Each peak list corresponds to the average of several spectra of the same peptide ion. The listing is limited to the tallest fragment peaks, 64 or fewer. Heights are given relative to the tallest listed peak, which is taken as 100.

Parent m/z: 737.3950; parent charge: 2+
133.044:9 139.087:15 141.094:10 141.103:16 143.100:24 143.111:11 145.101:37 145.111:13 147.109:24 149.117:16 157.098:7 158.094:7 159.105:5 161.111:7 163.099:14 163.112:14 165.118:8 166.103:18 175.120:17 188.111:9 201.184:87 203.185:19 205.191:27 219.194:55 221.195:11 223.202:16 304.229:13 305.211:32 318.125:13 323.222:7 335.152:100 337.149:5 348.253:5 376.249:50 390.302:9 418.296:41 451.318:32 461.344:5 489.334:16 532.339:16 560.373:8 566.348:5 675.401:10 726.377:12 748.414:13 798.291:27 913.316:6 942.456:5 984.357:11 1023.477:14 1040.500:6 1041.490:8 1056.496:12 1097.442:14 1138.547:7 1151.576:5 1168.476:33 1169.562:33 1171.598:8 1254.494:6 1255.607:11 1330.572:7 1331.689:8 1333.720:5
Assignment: (+304.21)-INTDC(+57.02)DK(+304.21)
Match probability: 0.90
Alternatives: none
Modified residues: an iTRAQ 8-plex tag on the N-terminus, carbamidomethylation on C5 and an iTRAQ 8-plex tag on K7
Calculated mass: 1472.7755 Da
Matched intensity: 18%
Backbone bonds with an ion: 5 of 6
Protein: L-asparaginase 2 (ansB, P00805)
Protein positions: 95-101
Peak assignments:
y1: 451.318
y2: 566.348
y3: 726.377
y5: 942.456
y6: 1056.496
b1: 418.296
b2: 532.339
b4: 748.414
b6: 1023.477
a1: 390.302
imm(C(cam)): 133.044
tag ion: 305.211

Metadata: organism=Escherichia coli. Acquired with HCD fragmentation.